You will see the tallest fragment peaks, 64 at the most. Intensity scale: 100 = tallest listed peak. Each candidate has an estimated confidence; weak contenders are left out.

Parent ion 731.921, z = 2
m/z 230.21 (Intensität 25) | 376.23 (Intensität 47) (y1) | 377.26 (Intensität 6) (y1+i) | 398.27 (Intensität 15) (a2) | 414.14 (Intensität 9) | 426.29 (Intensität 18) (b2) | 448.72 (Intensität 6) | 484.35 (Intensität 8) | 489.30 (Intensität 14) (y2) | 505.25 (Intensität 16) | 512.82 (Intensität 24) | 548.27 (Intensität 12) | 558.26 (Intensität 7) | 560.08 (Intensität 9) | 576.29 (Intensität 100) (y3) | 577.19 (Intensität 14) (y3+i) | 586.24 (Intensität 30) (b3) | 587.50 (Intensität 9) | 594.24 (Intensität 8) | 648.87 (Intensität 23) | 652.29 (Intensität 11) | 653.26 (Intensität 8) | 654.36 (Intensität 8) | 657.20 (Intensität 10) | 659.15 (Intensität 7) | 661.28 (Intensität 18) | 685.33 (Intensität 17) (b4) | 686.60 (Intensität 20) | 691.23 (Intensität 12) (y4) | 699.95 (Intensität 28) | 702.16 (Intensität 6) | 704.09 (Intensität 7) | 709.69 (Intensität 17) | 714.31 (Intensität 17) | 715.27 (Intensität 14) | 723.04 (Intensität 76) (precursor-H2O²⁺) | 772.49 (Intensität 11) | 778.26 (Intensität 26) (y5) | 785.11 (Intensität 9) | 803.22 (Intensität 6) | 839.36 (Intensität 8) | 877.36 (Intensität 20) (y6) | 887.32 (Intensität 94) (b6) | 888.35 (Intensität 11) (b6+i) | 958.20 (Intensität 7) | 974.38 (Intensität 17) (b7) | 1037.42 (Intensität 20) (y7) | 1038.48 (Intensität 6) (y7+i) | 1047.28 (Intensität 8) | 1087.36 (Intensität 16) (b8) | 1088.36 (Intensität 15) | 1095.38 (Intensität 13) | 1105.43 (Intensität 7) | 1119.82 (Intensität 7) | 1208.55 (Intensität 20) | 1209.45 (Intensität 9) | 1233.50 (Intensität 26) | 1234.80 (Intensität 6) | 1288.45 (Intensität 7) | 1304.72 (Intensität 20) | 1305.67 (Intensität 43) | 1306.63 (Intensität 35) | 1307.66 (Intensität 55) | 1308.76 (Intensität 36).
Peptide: (+229.16)-PVC(+57.02)VSDSLK(+229.16)
Assignment confidence: secure
Modified residues: a TMT 6/10/11-plex tag on the N-terminus, carbamidomethylation on C3 and a TMT 6/10/11-plex tag on K9 | Chemical formula: C58[13C]8H113N13[15N]2O19S | Calculated monoisotopic mass: 1461.8267 Da | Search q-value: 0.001 | Protein match: 1-phosphatidylinositol 4,5-bisphosphate phosphodiesterase beta-1 (PLCB1, Q9NQ66) | Residues: 15-23 | Taxon: Homo sapiens | Precursor neutral mass: 1461.827 Da | Stretches of unproven order: P1-V2

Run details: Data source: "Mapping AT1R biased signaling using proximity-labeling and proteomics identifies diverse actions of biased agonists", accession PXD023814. The sample was prepared from Homo sapiens. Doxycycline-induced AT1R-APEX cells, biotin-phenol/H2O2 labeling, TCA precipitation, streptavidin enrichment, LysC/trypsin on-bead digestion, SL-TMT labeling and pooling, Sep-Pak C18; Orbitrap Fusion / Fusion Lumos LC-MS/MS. Conditions of this sample: material: cells (streptavidin-enriched proximity-labeled proteins); genotype: doxycycline-inducible AT1R-APEX overexpression; extract: biotin-streptavidin enrichment; method: TMT multiplexed labeling, Orbitrap. The protease here was trypsin. Dissociation method: CID. Fragments were measured at unit resolution, so match them within 0.5 m/z.